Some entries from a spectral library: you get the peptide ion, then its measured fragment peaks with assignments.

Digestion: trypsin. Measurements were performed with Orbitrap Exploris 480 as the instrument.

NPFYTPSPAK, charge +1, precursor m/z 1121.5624
- [121.028 48]
- [126.055 113]
- [138.055 700]
- [144.065 33]
- [167.034 78]
- [168.065 437]
- [175.119 27]
- [179.033 30]
- [186.076 210]
- [197.044 65]
- [203.083 44]
- [204.086 1000]
- [226.743 56]
- [226.776 71]
- [256.081 53]
- [274.092 641]
- [292.102 200]
- [315.201 27] y3
- [359.174 28] b3
- [366.138 547]
- [499.287 294] y5
- [512.197 54]
- [522.230 32] b4
- [600.334 105] y6
- [623.282 74] b5
- [657.234 27]
- [763.397 81] y7
- [807.368 40] b7
- [910.468 55] y8
- [975.464 30] b9
- [1007.522 64] y9
- [1050.429 130]
- [1062.428 151]
- [1077.538 42]
- [1079.457 150]
- [1091.572 28]
- [1103.566 150]
- [1104.542 124] precursor-17
- [1105.432 355]
- [1136.536 43]
Conf.: 0.99